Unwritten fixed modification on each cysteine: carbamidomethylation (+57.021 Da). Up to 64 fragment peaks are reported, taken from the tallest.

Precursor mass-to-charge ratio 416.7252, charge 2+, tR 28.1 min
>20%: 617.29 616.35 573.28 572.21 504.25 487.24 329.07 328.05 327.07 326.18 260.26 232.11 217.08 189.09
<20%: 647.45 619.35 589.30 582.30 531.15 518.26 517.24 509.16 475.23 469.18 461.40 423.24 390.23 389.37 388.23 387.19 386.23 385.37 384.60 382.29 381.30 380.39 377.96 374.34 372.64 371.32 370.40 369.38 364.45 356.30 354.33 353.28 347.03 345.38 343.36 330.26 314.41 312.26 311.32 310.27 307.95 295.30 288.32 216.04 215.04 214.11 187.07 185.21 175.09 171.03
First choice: NTLDELK (prob. 0.90)
Monoisotopic mass: 831.4338 Da | Bonds covered: 4 of 6 | Measured neutral mass: 831.436 Da
Annotation: 216.04: b2, 260.26: y2, 389.37: y3, 504.25: y4, 617.29: y5

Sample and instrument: The sample analysed here came from Drosophila melanogaster. Larvae expressing UAS-Ihog-RFP or UAS-RFP (act-Gal4, Gal80ts, 18 h); RFP-Trap agarose immunoprecipitation; single SDS-PAGE gel slice, in-gel trypsin digestion; nanoLC C18 150 min gradient; LTQ-Orbitrap Velos DDA top20 CID. Sample details: material: whole larvae; genotype: act-Gal4, Gal80ts > UAS-RFP; treatment: RFP-Trap pull-down of RFP alone (control); time: 18 h transgene expression; extract: RFP-Trap immunoprecipitate. Cleaved with trypsin. Acquired on LTQ Orbitrap Velos with CID. Fragments were measured at unit resolution, so match them within 0.5 m/z.